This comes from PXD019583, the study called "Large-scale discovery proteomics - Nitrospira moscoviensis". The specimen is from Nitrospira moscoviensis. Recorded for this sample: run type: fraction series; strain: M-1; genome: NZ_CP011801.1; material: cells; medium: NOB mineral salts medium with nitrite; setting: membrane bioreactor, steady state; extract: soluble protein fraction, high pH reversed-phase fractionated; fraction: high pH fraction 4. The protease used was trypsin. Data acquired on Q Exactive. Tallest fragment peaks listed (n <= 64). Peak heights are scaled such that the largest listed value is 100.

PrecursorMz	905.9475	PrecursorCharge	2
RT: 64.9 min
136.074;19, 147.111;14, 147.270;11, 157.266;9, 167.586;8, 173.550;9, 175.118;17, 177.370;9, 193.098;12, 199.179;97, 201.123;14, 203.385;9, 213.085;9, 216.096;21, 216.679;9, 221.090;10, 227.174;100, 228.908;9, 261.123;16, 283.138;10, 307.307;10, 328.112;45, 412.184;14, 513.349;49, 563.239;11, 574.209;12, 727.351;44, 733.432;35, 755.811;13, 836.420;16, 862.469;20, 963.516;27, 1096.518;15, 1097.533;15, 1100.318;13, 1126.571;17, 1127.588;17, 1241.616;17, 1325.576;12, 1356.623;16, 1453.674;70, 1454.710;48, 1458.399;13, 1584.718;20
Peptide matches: {"ILMPDDYTEGYPLRK": "99%"}
Error: -9.2 ppm
Explained intensity: 64%
Source protein: NADH-quinone oxidoreductase subunit C (nuoC, A0A0K2G6P8)
Residues: 130-144
Species: Nitrospira moscoviensis
Measured neutral mass: 1809.880 Da
Order not fixed by the main ion series: G10-Y11, P12-R14
Interpreted peaks:
147.11  y1
513.35  y4
733.43  y6
862.47  y7
963.52  y8
1126.57  y9
1241.62  y10
1356.62  y11
1453.67  y12
727.35  y12(2+)
1584.72  y13
227.17  b2
199.18  a2
213.09  internal PD
221.09  internal GY
261.12  internal YP
328.11  internal PDD
136.07  imm(Y)